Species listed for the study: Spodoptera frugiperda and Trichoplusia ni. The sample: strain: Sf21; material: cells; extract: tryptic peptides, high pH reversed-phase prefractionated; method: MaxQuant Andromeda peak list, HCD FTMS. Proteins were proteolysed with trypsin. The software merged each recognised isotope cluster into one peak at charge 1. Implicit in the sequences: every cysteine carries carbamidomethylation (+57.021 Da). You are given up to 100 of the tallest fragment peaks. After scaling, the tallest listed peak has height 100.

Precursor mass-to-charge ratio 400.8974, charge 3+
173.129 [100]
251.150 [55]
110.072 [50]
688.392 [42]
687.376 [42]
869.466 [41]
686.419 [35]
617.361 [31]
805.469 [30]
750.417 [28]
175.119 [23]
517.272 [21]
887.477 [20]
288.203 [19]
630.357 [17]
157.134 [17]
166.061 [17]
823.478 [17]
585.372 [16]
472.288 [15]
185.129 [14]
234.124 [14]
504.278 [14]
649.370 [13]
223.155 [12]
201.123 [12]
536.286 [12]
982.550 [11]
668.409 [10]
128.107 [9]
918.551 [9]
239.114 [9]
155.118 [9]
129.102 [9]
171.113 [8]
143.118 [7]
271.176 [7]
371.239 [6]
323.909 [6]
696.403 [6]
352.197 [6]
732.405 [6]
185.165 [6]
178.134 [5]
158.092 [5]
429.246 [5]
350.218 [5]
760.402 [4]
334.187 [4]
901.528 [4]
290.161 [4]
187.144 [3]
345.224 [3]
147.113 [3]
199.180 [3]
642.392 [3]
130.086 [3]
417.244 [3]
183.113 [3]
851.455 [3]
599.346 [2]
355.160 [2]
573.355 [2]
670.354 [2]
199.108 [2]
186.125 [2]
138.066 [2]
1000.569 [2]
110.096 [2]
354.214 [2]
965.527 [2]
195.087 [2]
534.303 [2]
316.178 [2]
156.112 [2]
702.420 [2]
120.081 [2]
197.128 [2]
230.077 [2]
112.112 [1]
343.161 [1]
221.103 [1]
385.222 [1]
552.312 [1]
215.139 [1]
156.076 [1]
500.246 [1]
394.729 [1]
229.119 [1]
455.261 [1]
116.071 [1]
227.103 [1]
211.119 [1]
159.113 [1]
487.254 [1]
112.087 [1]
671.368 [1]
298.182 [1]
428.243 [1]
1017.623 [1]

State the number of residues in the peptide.
Length: 10 residues.

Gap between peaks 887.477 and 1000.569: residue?
For a gap of 113.092, the match is leucine or isoleucine (L/I), with residue mass 113.084.

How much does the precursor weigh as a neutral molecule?
Take the m/z, subtract 1.00728, multiply what remains by 3, and you get 1199.670 Da.

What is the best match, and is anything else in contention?
TVLHTLTM(ox)LR, probability 99%

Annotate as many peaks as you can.
ion	m/z
imm H	110.072
imm R-NH3	112.087
y1-NH3	158.092
a2	173.129
y1	175.119
b2-H2O	183.113
b2	201.123
y2-NH3	271.176
y2	288.203
internal LHT-H2O	334.187
internal VLH	350.218
internal LHT	352.197
y3-CH4SO	371.239
y4-CH4SO	472.288
b5-H2O	534.303
y4	536.286
b5	552.312
y5-CH4SO	585.372
y5	649.370
y6-CH4SO	686.419
y6-H2O	732.405
y6	750.417
y7-CH4SO	823.478
y7-H2O	869.466
y7	887.477
y8-H2O	982.550
y8	1000.569

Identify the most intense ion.
m/z 173.129 is assigned as a2, that is, the first 2 residues (TV), charge 1+, minus CO.

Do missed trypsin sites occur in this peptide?
No missed cleavages.